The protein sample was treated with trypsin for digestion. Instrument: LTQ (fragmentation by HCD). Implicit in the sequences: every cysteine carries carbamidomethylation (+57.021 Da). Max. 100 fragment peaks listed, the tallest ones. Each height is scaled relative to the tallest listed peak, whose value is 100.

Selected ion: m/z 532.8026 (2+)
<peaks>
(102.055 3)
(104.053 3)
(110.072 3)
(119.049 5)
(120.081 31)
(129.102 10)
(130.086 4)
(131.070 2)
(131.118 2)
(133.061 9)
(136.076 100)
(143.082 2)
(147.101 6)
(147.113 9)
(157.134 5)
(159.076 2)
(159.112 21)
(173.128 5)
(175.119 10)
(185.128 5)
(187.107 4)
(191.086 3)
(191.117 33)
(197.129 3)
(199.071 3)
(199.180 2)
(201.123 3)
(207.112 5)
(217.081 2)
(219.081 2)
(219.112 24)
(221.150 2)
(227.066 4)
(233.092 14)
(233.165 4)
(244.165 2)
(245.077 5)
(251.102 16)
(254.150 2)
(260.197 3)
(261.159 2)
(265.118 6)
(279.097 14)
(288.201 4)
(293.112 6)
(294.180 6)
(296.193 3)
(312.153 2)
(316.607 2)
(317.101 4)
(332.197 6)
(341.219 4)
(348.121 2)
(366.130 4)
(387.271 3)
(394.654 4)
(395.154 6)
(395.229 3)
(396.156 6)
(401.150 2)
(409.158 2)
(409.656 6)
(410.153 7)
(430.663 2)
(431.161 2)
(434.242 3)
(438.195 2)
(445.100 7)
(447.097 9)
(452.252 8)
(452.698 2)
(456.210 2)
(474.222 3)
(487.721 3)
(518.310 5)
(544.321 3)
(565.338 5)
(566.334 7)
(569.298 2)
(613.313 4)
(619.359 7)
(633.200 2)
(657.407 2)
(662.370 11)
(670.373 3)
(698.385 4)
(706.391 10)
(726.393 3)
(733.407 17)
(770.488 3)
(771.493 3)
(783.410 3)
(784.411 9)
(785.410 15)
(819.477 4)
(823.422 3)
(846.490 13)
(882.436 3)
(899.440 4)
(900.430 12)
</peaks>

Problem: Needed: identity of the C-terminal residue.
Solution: Lysine, written K.

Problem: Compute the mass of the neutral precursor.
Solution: In daltons, 1063.591, from (m/z − 1.00728) × 2.

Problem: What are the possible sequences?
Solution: AFLASESVIK
Estimated probability: 99%

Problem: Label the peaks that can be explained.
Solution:
- Imm-E, 102.06
- Imm-F, 120.08
- y1-H2O, 129.10
- y1-NH3, 130.09
- y1, 147.11
- a2, 191.12
- b2, 219.11
- y2, 260.20
- b3, 332.20
- y6, 662.37
- y7, 733.41
- y8, 846.49

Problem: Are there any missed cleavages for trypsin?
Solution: No missed sites.